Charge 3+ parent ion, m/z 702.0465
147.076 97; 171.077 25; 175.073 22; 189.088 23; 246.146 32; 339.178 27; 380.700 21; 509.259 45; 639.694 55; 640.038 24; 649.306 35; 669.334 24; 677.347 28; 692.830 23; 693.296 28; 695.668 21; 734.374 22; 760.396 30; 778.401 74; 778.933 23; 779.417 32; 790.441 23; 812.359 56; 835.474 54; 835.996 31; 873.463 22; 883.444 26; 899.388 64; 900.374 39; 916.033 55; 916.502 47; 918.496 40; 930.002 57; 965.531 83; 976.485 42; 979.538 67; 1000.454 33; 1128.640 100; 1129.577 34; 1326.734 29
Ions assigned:
147.076	y1
246.146	y2
790.441	y7
918.496	y8
1128.640	y10
1326.734	y12
509.259	b4
677.347	b6
339.178	b6++
778.401	b7
976.485	b9
779.417	b14++
873.463	b16++
930.002	b17++
979.538	b18++
760.396	b7-H2O
380.700	b7-H2O++
171.077	internal-TS-H2O
189.088	internal-TS
Top candidate: RHSQPATPTPLQSRTSIVQ
Assignment confidence: 99%
Modified residues: none | Calculated mass: 2103.1185 Da | Precursor error: -0.4 ppm | Bonds covered: 10 of 18 | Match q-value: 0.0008 | Protein match: PDZ and LIM domain protein 7 (PDLIM7, Q9NR12) | Neutral mass: 2103.118 Da | Stretches of unproven order: R1-Q4, P5-A6, P8-T9, P10-L11, S13-R14, T15-S16

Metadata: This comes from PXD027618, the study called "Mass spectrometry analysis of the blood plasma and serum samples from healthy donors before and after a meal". Taxonomy: Homo sapiens. Healthy donors gave serum before a meal and 3, 5, 7 and 9 h after a meal to follow how microbiota-derived (non-human) peptides in the bloodstream change over time after food intake. Serum peptidomes were searched against a combined human and human-microbiota protein database. Experimental condition: material: blood serum; clinical group: healthy; extract: endogenous peptides (below 10 kDa ultrafiltrate, C18 desalted). No protease was added before measurement. Spectrometer: Q Exactive HF.